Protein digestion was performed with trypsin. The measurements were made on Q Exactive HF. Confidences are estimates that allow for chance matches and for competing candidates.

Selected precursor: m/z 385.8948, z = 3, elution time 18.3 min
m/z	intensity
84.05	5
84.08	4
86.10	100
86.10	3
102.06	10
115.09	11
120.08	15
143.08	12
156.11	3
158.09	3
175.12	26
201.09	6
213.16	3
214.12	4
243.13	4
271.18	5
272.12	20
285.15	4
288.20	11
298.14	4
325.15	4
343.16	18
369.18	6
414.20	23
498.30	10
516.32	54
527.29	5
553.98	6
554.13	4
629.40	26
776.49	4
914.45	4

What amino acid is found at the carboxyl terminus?
Arginine (R).

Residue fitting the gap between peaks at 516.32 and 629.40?
Here the gap is 113.08, a match for leucine or isoleucine (L/I) with its residue mass of 113.08.

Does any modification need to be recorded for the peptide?
None to report.

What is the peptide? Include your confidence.
AAEAAIIEVIR
Chance of being right: 0.99

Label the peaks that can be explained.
{"immonium L/I": 86.10, "y4": 516.32, "y5": 629.40, "y1": 175.12, "b5": 414.20, "b3": 272.12, "b4": 343.16, "b2": 143.08, "y2": 288.20, "a2": 115.09, "y4-18": 498.30, "immonium E": 102.06, "int. AE": 201.09, "immonium E-18": 84.05, "b6": 527.29, "y2-17": 271.18, "b4-18": 325.15, "int. IE": 243.13, "y1-17": 158.09, "int. VI": 213.16}

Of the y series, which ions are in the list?
y1, y2, y4 and y5.

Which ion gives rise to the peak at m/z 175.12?
The signal at m/z 175.12 corresponds to y1, namely the last residue (R), charge 1+.

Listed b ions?
b2, b3, b4, b5 and b6.

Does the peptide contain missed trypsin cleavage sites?
It has none.